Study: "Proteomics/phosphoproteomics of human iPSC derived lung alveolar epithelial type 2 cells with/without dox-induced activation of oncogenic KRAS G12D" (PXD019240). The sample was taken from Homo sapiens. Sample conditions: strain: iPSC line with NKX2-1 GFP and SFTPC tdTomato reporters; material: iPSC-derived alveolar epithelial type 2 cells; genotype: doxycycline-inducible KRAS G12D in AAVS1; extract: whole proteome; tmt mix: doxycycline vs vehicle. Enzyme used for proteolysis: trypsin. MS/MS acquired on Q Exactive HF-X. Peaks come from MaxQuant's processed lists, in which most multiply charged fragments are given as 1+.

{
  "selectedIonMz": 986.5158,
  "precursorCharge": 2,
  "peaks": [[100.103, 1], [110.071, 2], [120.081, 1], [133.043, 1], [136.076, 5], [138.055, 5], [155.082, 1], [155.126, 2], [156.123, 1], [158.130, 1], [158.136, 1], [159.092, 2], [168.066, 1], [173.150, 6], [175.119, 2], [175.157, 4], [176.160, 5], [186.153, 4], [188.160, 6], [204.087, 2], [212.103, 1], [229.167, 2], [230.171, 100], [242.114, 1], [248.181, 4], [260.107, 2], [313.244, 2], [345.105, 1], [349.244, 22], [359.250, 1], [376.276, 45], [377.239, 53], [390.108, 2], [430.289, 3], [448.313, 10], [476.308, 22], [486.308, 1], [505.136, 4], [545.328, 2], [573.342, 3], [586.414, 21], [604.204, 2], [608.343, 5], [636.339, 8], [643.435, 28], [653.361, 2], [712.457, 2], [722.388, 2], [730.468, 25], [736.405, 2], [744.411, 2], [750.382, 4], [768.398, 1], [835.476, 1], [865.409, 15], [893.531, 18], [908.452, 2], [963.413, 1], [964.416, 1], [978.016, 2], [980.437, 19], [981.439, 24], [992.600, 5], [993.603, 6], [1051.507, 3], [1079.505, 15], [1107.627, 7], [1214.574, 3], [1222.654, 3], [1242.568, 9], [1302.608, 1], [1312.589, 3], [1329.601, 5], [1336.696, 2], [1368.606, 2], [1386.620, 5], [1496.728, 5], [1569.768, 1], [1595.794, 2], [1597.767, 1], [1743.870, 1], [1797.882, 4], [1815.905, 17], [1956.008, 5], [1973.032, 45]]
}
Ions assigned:
- y1+ +K(+229.16), 376.276
- y3+ +PL, 586.414
- y4+ +G, 643.435
- y5+ +S, 730.468
- y6+ +Y, 893.531
- y7+ +V, 992.600
- y8+ +D, 1107.627
- y9+ +D, 1222.654
- y10+ +N, 1336.696
- y11+ +C(+57.02), 1496.728
- y12+ +V, 1595.794
- b1+ +(+229.16)-F, 377.239
- b2+ +V, 476.308
- b3+ +C(+57.02), 636.339
- b4+ +N, 750.382
- b5+ +D, 865.409
- b6+ +D, 980.437
- b7+ +V, 1079.505
- b8+ +Y, 1242.568
- b9+ +S, 1329.601
- b10+ +G, 1386.620
- y1-NH3+, 359.250
- y5-H2O+, 712.457
- b6-NH3+, 963.413
- b10-H2O+, 1368.606
- a1+, 349.244
- a2+, 448.313
- a3+, 608.343
- a4+, 722.388
- a7+, 1051.507
- a8+, 1214.574
- int(GP), 155.082
- int(SGP), 242.114
- int(VC(+57.02)), 260.107
- int(NDD), 345.105
- int(C(+57.02)ND), 390.108
- int(C(+57.02)NDD), 505.136
- immonium F, 120.081
- immonium C(cam), 133.043
- immonium Y, 136.076
- intact tag, 230.171
- b6-NH3+ isotope, 964.416
Match: (+229.16)-FVC(+57.02)NDDVYSGPLK(+229.16) (near certain, 99%)
PTMs: a TMT 6/10/11-plex tag on the N-terminus, carbamidomethylation on C3 and a TMT 6/10/11-plex tag on K13; Chemical formula: C83[13C]8H140N18[15N]2O26S; Theoretical neutral mass: 1971.0177 Da; Matched intensity: 72%; Bond coverage: 11 of 12; Taxon: Homo sapiens; Neutral mass: 1971.017 Da; Order not shown by the fragments: P11-L12